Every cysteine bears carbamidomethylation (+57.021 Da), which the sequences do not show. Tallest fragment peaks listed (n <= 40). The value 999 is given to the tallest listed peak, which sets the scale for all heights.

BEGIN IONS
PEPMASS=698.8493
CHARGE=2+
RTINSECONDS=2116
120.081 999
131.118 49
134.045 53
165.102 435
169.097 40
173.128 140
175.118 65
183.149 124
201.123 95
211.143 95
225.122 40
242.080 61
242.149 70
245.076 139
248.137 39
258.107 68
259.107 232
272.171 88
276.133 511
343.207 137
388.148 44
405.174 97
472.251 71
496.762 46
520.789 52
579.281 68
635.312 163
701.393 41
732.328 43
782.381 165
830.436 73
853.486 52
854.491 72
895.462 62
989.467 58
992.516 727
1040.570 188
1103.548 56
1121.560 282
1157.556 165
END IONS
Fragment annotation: 175.118 [y1]; 272.171 [y2]; 343.207 [y3]; 472.251 [y4]; 635.312 [y5]; 782.381 [y6]; 895.462 [y7]; 992.516 [y8]; 496.762 [y8²⁺]; 1121.560 [y9]; 276.133 [b2]; 405.174 [b3]; 1103.548 [y9-H2O]; 259.107 [b2-NH3]; 388.148 [b3-NH3]; 248.137 [a2]; 169.097 [AP internal]; 183.149 [PL-CO internal]; 211.143 [PL internal]; 258.107 [QE internal]; 120.081 [Imm-F]
Interpretation: FQEPLFYEAPR (prob. 99%)
Elemental formula: C67H93N15O18
Mass error: +1.2 ppm
Observed mass: 1395.684 Da
Order taken from the database: F1-Q2

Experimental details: The biological source of the sample is Homo sapiens. These are HCD spectra.